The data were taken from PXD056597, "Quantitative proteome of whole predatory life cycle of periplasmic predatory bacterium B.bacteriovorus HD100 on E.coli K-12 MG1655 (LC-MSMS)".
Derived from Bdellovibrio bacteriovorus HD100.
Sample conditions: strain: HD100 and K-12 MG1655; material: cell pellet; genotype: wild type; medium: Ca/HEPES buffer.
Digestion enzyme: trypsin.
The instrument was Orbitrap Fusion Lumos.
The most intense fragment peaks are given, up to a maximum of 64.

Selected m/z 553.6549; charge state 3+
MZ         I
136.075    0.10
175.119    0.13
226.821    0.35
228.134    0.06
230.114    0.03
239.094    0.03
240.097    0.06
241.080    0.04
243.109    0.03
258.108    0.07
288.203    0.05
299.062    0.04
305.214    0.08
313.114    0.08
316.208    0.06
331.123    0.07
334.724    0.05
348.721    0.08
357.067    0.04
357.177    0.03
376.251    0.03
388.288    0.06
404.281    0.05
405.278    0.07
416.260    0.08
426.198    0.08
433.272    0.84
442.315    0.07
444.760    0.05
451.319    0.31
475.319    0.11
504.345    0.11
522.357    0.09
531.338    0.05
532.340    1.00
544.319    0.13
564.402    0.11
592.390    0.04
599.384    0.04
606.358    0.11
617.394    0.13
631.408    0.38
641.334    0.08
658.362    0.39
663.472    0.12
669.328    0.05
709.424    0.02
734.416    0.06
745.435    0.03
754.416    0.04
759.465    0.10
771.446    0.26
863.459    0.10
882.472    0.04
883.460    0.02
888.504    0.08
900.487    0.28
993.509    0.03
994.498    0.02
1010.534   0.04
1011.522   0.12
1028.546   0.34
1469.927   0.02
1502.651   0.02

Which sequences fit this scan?
[TMTpro]-QVVQELNQQIR, probability 99%

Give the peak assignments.
175.119,y1
288.203,y2
416.260,y3
544.319,y4
658.362,y5
771.446,y6
900.487,y7
1028.546,y8
433.272,b1
532.340,b2
631.408,b3
759.465,b4
888.504,b5
641.334,y5-NH3
754.416,y6-NH3
882.472,y7-H2O
883.460,y7-NH3
1010.534,y8-H2O
1011.522,y8-NH3
405.278,a1
504.345,a2
228.134,VQ internal
230.114,QE-CO internal
240.097,QE-H2O internal
243.109,NQ internal
258.108,QE internal
357.177,VQE internal
305.214,cleaved tag